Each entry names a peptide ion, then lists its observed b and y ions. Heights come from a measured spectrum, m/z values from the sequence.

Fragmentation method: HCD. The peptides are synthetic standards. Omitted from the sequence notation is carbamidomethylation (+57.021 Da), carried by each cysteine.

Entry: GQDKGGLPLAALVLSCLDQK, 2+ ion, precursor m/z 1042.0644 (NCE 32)
147.113  0.08 y1+,
186.087  0.09 b2+,
275.171  0.26 y2+,
301.114  0.11 b3+,
390.198  0.14 y3+,
429.209  0.07 b4+,
486.231  0.11 b5+,
503.282  0.09 y4+,
543.252  0.14 b6+,
610.854  0.02 b13++,
656.336  1.00 b7+,
663.313  0.17 y5+,
750.345  0.40 y6+,
753.389  0.06 b8+,
863.429  0.38 y7+,
866.473  0.14 b9+,
892.011  0.21 y17++,
937.510  0.12 b10+,
949.524  0.08 y18++,
962.498  0.23 y8+,
1008.547  0.13 b11+,
1075.582  0.15 y9+,
1121.631  0.13 b12+,
1146.619  0.20 y10+,
1217.656  0.19 y11+,
1220.700  0.21 b13+,
1333.784  0.07 b14+,
1427.793  0.95 y13+,
1540.877  0.03 y14+,
1654.920  0.11 y16+

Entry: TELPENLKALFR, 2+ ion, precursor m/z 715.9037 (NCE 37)
175.119  0.17 y1+,
231.098  0.99 b2+,
322.187  0.06 y2+,
344.182  0.04 b3+,
431.269  0.07 y7++,
435.271  0.07 y3+,
495.790  0.06 y8++,
506.309  0.26 y4+,
544.317  0.44 y9++,
600.859  0.05 y10++,
634.404  0.30 y5+,
747.488  0.12 y6+,
861.531  0.28 y7+,
990.573  0.21 y8+,
1087.626  1.00 y9+,
1200.710  0.09 y10+

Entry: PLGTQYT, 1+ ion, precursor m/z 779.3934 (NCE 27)
120.066  0.05 y1+,
211.144  0.18 b2+,
268.166  0.20 b3+,
283.129  0.04 y2+,
369.213  0.37 b4+,
411.187  0.11 y3+,
497.272  0.92 b5+,
512.235  0.05 y4+,
569.257  0.06 y5+,
660.335  1.00 b6+,
682.341  0.07 y6+

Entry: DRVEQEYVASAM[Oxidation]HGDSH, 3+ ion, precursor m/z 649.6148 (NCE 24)
156.077  0.48 y1+,
243.109  0.60 y2+,
276.612  0.08 y5++,
350.129  0.06 y6++,
379.177  0.19 b6++,
385.648  0.08 y7++,
415.157  0.21 y4+,
429.164  0.25 y8++,
460.709  0.31 b7++,
464.683  0.40 y9++,
500.246  0.06 b4+,
510.243  0.38 b8++,
514.217  0.10 y10++,
545.762  0.23 b9++,
552.216  0.23 y5+,
595.748  0.06 y11++,
699.252  0.23 y6+,
757.348  0.58 b6+,
766.844  0.08 b13++,
770.289  0.21 y7+,
795.354  0.06 b14++,
852.868  1.00 b15++,
857.321  0.42 y8+,
896.384  0.27 b16++,
920.411  0.71 b7+,
928.358  0.65 y9+,
1019.479  0.21 b8+,
1027.426  0.12 y10+,
1090.516  0.17 b9+

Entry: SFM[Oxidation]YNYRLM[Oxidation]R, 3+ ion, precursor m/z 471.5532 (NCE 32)
175.119  0.25 y1+,
235.108  0.28 b2+,
377.705  0.06 y5++,
382.143  0.06 b3+,
434.727  0.17 y6++,
435.238  0.08 y3+,
516.258  1.00 y7++,
589.776  0.83 y8++,
663.310  0.06 y9++

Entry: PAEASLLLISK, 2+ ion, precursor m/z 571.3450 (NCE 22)
169.097  0.67 b2+,
234.145  0.33 y2+,
298.140  0.33 b3+,
369.177  0.33 b4+,
773.513  0.33 y7+,
844.550  0.33 y8+,
973.593  1.00 y9+,
1044.630  0.33 y10+

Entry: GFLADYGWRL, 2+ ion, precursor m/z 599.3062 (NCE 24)
132.102  0.32 y1+,
205.097  0.49 b2+,
288.203  0.13 y2+,
318.181  0.53 b3+,
389.218  0.16 b4+,
474.282  0.09 y3+,
497.261  0.32 y8++,
504.245  0.21 b5+,
531.304  0.34 y4+,
533.759  0.16 b9++,
694.367  0.41 y5+,
809.394  0.64 y6+,
880.431  1.00 y7+,
993.515  0.43 y8+

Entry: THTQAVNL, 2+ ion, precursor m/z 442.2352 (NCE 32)
132.102  0.26 y1+,
234.614  0.04 b4++,
239.114  0.47 b2+,
246.145  0.22 y2+,
270.132  0.04 b5++,
340.162  0.19 b3+,
468.220  0.37 b4+,
539.257  1.00 b5+,
638.326  0.23 b6+,
752.369  0.10 b7+